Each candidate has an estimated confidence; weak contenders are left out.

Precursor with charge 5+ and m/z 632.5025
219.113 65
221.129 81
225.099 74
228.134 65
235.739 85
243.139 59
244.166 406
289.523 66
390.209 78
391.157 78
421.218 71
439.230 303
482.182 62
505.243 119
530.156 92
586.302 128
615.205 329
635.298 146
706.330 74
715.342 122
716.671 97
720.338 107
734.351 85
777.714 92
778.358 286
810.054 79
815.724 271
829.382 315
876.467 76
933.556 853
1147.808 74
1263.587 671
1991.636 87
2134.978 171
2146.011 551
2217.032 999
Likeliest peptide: HSTIFENLANKADRDQYELLC[Carbamidomethyl]LDNTR, carrying a sodium ion in place of a proton (+21.982 Da) at an undetermined site
P(correct): 40%
Close rivals: another sequence or form (60%)
Neutral mass: 3157.476 Da
Assigned peaks:
* 2217.032 = y18
* 2146.011 = y17
* 829.382 = b7
* 439.230 = b4
* 778.358 = y6
* 635.298 = y15^3
* 586.302 = b5
* 715.342 = b6
* 505.243 = y4
* 390.209 = y3
* 225.099 = b2
* 421.218 = b4-H2O
* 228.134 = int. NL

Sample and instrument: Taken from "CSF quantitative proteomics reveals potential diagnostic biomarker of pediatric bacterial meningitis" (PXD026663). Sample: Homo sapiens. Conditions of this sample: material: cerebrospinal fluid. The peptides come from proteins digested with trypsin. Which instrument? Q Exactive. Multiply charged fragments may be listed at their singly charged m/z, since the data were charge-deconvoluted.